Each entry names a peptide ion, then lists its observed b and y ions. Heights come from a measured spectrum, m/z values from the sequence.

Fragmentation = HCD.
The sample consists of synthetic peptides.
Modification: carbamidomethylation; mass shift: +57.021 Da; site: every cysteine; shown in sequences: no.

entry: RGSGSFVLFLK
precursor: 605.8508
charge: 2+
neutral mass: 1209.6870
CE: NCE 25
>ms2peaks
[951.505:100][b9] [804.436:65][b8] [1064.589:61][b10] [260.197:49][y2] [147.113:49][y1]
[402.722:27][b8^2+] [476.256:27][b9^2+] [691.352:25][b7] [407.265:24][y3] [520.349:13][y4]
[346.180:13][b7^2+] [592.284:9][b6] [532.798:7][b10^2+]

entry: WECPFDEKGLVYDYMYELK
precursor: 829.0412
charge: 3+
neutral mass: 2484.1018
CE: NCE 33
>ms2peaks
[1124.497:100][y8] [316.129:98][b2] [1005.482:69][y16^2+] [260.197:60][y2] [846.407:60][y6]
[476.160:50][b3] [961.434:49][y7] [552.303:47][y4] [1393.671:46][y11] [1223.565:42][y9]
[1085.497:35][y17^2+] [147.113:33][y1] [683.343:29][y5] [389.239:23][y3] [761.387:15][y12^2+]
[956.956:11][y15^2+] [1336.649:10][y10] [573.213:10][b4] [825.908:9][y13^2+] [1521.766:9][y12]
[883.421:8][y14^2+] [1150.019:7][y18^2+] [964.351:4][b7] [1149.467:4][b9]

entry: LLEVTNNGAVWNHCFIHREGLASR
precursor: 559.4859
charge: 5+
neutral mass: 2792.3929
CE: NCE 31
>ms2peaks
[594.958:100][y14^3+] [627.981:91][y15^3+] [227.175:68][b2] [670.667:56][y17^3+] [673.343:34][y11^2+]
[798.894:34][y13^2+] [891.934:33][y14^2+] [651.660:32][y16^3+] [356.218:30][b3] [741.873:30][y12^2+]
[532.932:28][y13^3+] [494.918:21][y12^3+] [708.682:21][y18^3+] [463.252:18][y8^2+] [780.379:15][y20^3+]
[593.328:12][y10^2+] [455.286:12][b4] [941.468:9][y15^2+] [746.696:8][y19^3+] [670.377:7][b6]
[519.794:7][y9^2+] [175.119:5][y1] [841.441:4][b8] [632.336:4][y6] [556.334:4][b5]
[1062.519:3][y18^2+] [394.722:3][y7^2+] [503.294:3][y5] [1005.497:3][y17^2+] [976.987:2][y16^2+]
[721.362:2][b18^3+] [449.231:2][y11^3+]

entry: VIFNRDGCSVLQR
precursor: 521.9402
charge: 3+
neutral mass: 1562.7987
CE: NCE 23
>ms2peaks
[676.330:100][y11^2+] [213.160:11][b2] [732.872:11][y12^2+] [602.796:6][y10^2+] [416.262:3][y3]
[602.362:2][y5] [515.330:1][y4] [545.775:1][y9^2+] [819.414:1][y7] [303.178:1][y2]
[1049.483:1][b9] [360.228:1][b3] [467.724:1][y8^2+] [525.245:1][b9^2+] [481.729:1][b8^2+]
[175.119:1][y1] [381.700:1][y6^2+] [574.779:1][b10^2+] [962.451:1][b8] [208.634:1][y3^2+]
[802.421:1][b7] [934.441:1][y8] [301.685:1][y5^2+]

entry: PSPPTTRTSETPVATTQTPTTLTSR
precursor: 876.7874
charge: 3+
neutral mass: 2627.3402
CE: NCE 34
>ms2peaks
[775.431:100][y7] [876.479:49][y8] [1004.537:31][y9] [1206.632:26][y11] [1105.585:25][y10]
[185.092:21][b2] [1277.670:17][y12] [1222.635:17][y23^2+] [1174.109:13][y22^2+] [175.119:11][y1]
[1155.564:10][b11] [363.199:9][y3] [876.942:9][b17^2+] [711.865:8][b14^2+] [1422.722:8][b14]
[388.219:8][y7^2+] [1054.516:8][b10] [678.378:7][y6] [577.330:7][y5] [626.812:7][b12^2+]
[1351.685:6][b13] [578.286:6][b11^2+] [676.346:5][b13^2+] [282.145:5][b3] [927.466:5][b18^2+]
[1376.738:4][y13] [262.151:4][y2] [1266.151:4][y24^2+] [476.283:4][y4] [762.389:3][b15^2+]
[438.743:2][y8^2+] [581.293:2][b6]

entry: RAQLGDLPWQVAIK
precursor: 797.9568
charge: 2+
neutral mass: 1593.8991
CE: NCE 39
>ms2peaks
[641.337:100][b6] [754.421:94][b7] [1037.553:26][b9] [147.113:21][y1] [1165.611:16][b10]
[260.197:12][y2] [426.240:9][b8^2+] [331.234:9][y3] [583.309:5][b10^2+] [377.714:5][b7^2+]
[1335.717:4][b12] [430.302:4][y4] [469.288:3][b4] [1264.680:3][b11] [519.280:3][b9^2+]
[356.204:3][b3] [851.473:2][b8] [526.310:2][b5] [632.844:2][b11^2+] [558.361:1][y5]

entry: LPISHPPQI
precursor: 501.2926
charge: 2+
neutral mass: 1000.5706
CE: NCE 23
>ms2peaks
[444.751:100][y8^2+] [454.266:29][y4] [435.745:24][b8^2+] [791.441:20][y7] [888.494:14][y8]
[548.319:12][b5] [678.357:11][y6] [211.144:11][b2] [132.102:7][y1] [870.483:6][b8]
[324.228:3][b3] [357.213:2][y3] [396.224:2][y7^2+] [591.325:1][y5] [645.372:1][b6]
[411.260:1][b4] [742.425:1][b7] [260.160:1][y2]

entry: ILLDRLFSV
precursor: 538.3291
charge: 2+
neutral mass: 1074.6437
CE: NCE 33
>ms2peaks
[849.483:100][y7] [227.175:29][b2] [962.567:28][y8] [736.399:19][y6] [205.118:18][y2]
[871.540:9][b7] [621.372:9][y5] [118.086:6][y1] [611.388:6][b5] [724.472:5][b6]
[958.572:3][b8] [352.187:1][y3] [306.197:1][b5^2+] [340.259:1][b3] [481.787:1][y8^2+]
[362.739:1][b6^2+] [455.286:1][b4] [425.245:1][y7^2+] [465.271:1][y4] [479.790:1][b8^2+]

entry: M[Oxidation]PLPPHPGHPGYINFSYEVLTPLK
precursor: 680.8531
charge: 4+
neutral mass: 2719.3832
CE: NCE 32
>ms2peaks
[357.250:100][y3] [358.180:67][b3] [762.874:52][b14^2+] [799.492:51][y7] [458.297:51][y4]
[670.450:50][y6] [245.095:44][b2] [962.556:42][y8] [571.381:33][y5] [1049.588:26][y9]
[649.311:25][b12^2+] [705.853:24][b13^2+] [508.919:20][b14^3+] [836.409:19][b15^2+] [147.113:17][y1]
[980.477:15][b9] [689.344:11][b6] [1025.978:9][b18^2+] [879.925:8][b16^2+] [490.742:7][b9^2+]
[260.197:7][y2] [433.210:7][b12^3+] [1196.656:6][y10] [345.176:6][b6^2+] [567.779:6][b11^2+]
[455.232:5][b4] [557.942:4][b15^3+] [1310.699:4][y11] [1075.512:4][b19^2+] [1297.615:4][b12]
[552.285:3][b5] [481.781:3][y8^2+]